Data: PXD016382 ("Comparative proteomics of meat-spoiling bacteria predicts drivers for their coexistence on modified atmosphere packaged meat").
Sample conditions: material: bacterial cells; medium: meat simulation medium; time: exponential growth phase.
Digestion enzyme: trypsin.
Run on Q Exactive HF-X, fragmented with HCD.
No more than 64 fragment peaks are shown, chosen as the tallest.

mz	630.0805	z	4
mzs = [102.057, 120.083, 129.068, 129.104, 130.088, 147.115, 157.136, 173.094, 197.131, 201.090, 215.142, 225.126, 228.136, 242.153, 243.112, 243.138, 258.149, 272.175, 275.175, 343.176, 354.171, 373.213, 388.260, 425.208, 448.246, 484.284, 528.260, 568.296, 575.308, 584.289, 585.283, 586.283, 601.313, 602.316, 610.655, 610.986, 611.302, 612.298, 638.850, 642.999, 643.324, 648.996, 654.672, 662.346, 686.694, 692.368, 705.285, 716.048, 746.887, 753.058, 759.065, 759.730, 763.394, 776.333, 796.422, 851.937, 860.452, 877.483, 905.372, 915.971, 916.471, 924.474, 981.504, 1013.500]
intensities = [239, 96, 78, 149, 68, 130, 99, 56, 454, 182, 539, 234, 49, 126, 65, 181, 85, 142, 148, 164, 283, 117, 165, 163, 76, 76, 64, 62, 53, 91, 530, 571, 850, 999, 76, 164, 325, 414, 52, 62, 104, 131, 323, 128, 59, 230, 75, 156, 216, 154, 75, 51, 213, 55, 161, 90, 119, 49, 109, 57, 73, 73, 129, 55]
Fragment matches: a1 = 102.057; y1-H2O = 129.104; y1-NH3 = 130.088; y1 = 147.115; a2 = 215.142; b2-H2O = 225.126; b2 = 243.138; y2-H2O = 258.149; b3-H2O = 354.171; b4-H2O = 425.208; y4 = 448.246; y11 2+ = 638.850; y17 3+ = 654.672; y18 3+ = 692.368; y19 3+ = 716.048; y13 2+ = 746.887; y20 3+ = 759.065; y14 2+ = 796.422; y15-NH3 2+ = 851.937; y15 2+ = 860.452; y16-NH3 2+ = 915.971; y16-NH3 2+ iso1 = 916.471; y16 2+ = 924.474; y17 2+ = 981.504
Top hit: EIEALNQQVSEKQESLKDTAEK
Confidence: confident, 99%
Modified residues: none; Formula: C105H177N29O42; Monoisotopic mass: 2516.2606 Da; Matched intensity: 34%; Backbone bonds with an ion: 11 of 21; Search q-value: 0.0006; Source protein: 3D domain-containing protein (RAK27_02780, A0AAW9JVB1); Location: 63-84; Species: Carnobacterium maltaromaticum; Measured neutral mass: 2516.293 Da; Order not shown by the fragments: E1-I2, S10-E11, K12-D18, T19-E21